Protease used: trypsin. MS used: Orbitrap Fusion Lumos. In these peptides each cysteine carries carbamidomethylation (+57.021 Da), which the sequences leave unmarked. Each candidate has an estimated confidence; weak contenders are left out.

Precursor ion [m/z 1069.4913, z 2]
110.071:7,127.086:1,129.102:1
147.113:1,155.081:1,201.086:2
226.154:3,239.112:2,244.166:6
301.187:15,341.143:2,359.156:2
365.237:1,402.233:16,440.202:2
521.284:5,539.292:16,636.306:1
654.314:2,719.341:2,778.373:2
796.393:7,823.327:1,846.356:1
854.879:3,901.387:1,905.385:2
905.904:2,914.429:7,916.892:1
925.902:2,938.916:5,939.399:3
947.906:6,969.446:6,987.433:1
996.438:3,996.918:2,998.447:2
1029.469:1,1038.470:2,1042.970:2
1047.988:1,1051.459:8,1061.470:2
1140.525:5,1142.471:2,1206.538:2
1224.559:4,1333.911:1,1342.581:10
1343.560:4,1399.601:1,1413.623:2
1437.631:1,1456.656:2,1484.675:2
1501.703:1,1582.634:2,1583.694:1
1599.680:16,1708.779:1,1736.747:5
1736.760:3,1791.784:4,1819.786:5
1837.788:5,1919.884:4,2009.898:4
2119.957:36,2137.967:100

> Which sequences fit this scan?
AEGTVNEGRPESDAADHTGPK (prob. 0.99)

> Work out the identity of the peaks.
- 110.071: Imm-H
- 127.086: int GP-CO
- 129.102: y1-H2O
- 147.113: y1
- 155.081: int GP
- 201.086: b2
- 226.154: y2-H2O
- 239.112: int HT
- 244.166: y2
- 301.187: y3
- 341.143: b4-H2O
- 359.156: b4
- 402.233: y4
- 521.284: y5-H2O
- 539.292: y5
- 636.306: y6-H2O
- 654.314: y6
- 719.341: y14++
- 778.373: y8-H2O
- 796.393: y8
- 914.429: b9
- 938.916: b19-H2O++
- 939.399: b19-NH3++
- 947.906: b19++
- 969.446: y19++
- 987.433: b20-H2O++
- 996.438: b20++
- 998.447: y10
- 1140.525: b11
- 1206.538: y12-H2O
- 1224.559: y12
- 1342.581: b13
- 1413.623: b14
- 1456.656: a15
- 1484.675: b15
- 1599.680: b16
- 1736.747: b17
- 1819.786: b18-H2O
- 1837.788: b18
- 1919.884: y19-H2O
- 2137.967: precursor

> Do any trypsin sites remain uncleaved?
Missed sites: 0.

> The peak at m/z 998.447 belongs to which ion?
The ion observed at m/z 998.447 is y10. It represents the last 10 residues (SDAADHTGPK), charge 1+.

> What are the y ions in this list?
y1, y2, y3, y4, y5, y6, y8, y10, y12, y14 and y19.